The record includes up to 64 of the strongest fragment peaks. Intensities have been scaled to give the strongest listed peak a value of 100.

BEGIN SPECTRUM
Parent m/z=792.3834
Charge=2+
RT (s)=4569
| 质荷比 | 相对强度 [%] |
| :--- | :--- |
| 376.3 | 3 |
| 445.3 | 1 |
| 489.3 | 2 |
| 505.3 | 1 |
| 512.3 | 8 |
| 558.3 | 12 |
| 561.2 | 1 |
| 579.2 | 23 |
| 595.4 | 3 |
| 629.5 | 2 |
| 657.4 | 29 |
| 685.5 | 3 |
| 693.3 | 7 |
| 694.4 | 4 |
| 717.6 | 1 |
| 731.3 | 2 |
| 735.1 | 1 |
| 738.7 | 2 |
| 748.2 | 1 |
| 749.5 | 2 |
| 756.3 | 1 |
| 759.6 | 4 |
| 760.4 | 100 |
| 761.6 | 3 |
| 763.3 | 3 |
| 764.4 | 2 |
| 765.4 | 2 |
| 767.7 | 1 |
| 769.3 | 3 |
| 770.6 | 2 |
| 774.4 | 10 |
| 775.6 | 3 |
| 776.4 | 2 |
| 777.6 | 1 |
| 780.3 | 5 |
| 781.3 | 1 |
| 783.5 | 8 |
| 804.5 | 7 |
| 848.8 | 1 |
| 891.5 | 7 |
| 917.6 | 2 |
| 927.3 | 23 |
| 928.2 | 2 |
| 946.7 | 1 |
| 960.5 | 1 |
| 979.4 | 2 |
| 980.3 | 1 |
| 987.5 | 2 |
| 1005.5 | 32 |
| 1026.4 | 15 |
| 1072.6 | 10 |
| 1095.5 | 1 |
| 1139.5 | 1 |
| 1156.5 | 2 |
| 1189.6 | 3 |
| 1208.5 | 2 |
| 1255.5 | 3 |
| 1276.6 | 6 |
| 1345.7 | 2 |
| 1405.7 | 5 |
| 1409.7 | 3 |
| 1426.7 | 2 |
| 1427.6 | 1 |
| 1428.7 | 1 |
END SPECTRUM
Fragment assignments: 579.2: y5, 693.3: y6, 780.3: y7, 927.3: y8, 1026.4: y9, 558.3: b3, 657.4: b4, 804.5: b5, 891.5: b6, 1005.5: b7, 1189.6: b9, 1276.6: b10, 1405.7: b11, 763.3: y7-NH3, 783.5: precursor-H2O²⁺, 781.3: y7 M+1, 928.2: y8 M+1
Putative peptide: (+229.16)-NTIVFSNPSSEC(+57.02)
Confidence: high, 99%
Monoisotopic mass: 1582.7500 Da | Precursor mass error: +1.4 ppm | Matched intensity: 47% | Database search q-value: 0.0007 | Protein match: Transmembrane protein 131-like (TMEM131L, A2VDJ0) | Observed mass: 1582.752 Da | Residues whose order the peaks leave open: N1-I3, P8-S9

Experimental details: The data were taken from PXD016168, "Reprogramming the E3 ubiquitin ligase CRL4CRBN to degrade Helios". Taxonomy: Homo sapiens. The sample: run type: fraction series; strain: Jurkat; material: cells; health: T-cell acute lymphoblastic leukemia cell line; time: 4 hours; tmt channels: vehicle (DMSO) x3, ALV1 1 µM, ALV2 1 µM; fraction: 6. Digestion of the proteins employed trypsin. The peptide ions were fragmented by CID; the mass spectrometer was Orbitrap Fusion Lumos. Fragment m/z values are accurate only to about 0.5.